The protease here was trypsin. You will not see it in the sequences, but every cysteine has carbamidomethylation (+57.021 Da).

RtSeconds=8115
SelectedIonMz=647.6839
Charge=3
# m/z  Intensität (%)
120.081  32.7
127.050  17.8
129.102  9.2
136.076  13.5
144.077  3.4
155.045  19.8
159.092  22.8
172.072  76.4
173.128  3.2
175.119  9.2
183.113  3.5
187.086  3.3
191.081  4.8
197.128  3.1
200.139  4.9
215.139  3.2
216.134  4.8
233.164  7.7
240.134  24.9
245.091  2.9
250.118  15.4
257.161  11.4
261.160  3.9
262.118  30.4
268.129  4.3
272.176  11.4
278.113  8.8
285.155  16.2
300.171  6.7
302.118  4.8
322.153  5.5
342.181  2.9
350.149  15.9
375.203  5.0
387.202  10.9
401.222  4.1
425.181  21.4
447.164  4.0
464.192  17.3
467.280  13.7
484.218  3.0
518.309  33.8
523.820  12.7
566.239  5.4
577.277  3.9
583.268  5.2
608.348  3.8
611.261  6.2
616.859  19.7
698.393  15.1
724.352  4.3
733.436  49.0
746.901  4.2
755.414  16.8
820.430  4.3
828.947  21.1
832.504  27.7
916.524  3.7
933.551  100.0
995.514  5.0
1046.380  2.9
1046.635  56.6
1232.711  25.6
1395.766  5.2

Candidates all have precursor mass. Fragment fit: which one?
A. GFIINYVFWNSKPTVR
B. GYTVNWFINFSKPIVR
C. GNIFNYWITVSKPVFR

C. Matching the b and y ions to the spectrum gives 1 for A, 1 for B and 16 for C.

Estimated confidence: firm, 99%
Matched peaks: 175.12 [y1+], 518.31 [y4+], 733.44 [y6+], 832.50 [y7+], 933.55 [y8+], 467.28 [y8++], 1046.64 [y9+], 523.82 [y9++], 1232.71 [y10+], 616.86 [y10++], 1395.77 [y11+], 698.39 [y11++], 755.41 [y12++], 828.95 [y13++], 172.07 [b2+], 285.16 [b3+], 916.52 [y8-NH3+], 608.35 [y10-NH3++], 746.90 [y12-NH3++], 820.43 [y13-NH3++], 155.05 [b2-NH3+], 268.13 [b3-NH3+], 144.08 [a2+], 257.16 [a3+], 197.13 [internal-PV], 215.14 [internal-IT], 216.13 [internal-SK], 233.16 [internal-IF-CO], 250.12 [internal-NY-CO], 261.16 [internal-IF], 262.12 [internal-FN], 272.18 [internal-WI-CO], 278.11 [internal-NY], 300.17 [internal-WI], 322.15 [internal-YW-CO], 350.15 [internal-YW], 375.20 [internal-NIF], 425.18 [internal-FNY], 464.19 [internal-NYW], 577.28 [internal-NYWI], 611.26 [internal-FNYW], 120.08 [immonium F], 136.08 [immonium Y], 159.09 [immonium W]